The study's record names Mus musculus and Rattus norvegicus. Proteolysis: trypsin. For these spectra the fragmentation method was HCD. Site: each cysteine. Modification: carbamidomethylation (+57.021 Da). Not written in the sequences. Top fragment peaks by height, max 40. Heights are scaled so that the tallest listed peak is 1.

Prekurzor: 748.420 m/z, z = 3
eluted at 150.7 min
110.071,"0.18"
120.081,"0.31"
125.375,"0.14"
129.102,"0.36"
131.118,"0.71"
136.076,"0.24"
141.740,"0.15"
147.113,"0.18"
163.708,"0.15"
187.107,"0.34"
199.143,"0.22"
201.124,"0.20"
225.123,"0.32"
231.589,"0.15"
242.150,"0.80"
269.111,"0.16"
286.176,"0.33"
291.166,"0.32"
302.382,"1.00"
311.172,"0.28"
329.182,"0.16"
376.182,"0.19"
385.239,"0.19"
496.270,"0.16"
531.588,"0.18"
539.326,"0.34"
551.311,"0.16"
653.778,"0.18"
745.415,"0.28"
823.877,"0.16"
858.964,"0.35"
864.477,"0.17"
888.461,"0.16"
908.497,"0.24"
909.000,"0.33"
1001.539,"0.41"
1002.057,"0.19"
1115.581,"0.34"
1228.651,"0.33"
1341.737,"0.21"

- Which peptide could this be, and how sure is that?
  IQSVVVEFILNHVDVLFSGK
Match probability: 0.99

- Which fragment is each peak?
  110.071 is imm(H) | 120.081 is imm(F) | 129.102 is y1-H2O | 147.113 is y1 | 187.107 is y2-NH3 | 199.143 is int VV | 225.123 is b2-NH3 | 242.150 is b2 | 286.176 is int SVV | 291.166 is y3 | 311.172 is b3-H2O | 329.182 is b3 | 376.182 is int VEF | 385.239 is int SVVV | 551.311 is y5 | 858.964 is y15²⁺ | 864.477 is y8 | 908.497 is y16²⁺ | 909.000 is y16²⁺+i | 1001.539 is y9 | 1115.581 is y10 | 1228.651 is y11 | 1341.737 is y12

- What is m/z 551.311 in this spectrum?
  m/z 551.311: y5, the last 5 residues (LFSGK), charge 1+.

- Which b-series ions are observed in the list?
  b2 and b3.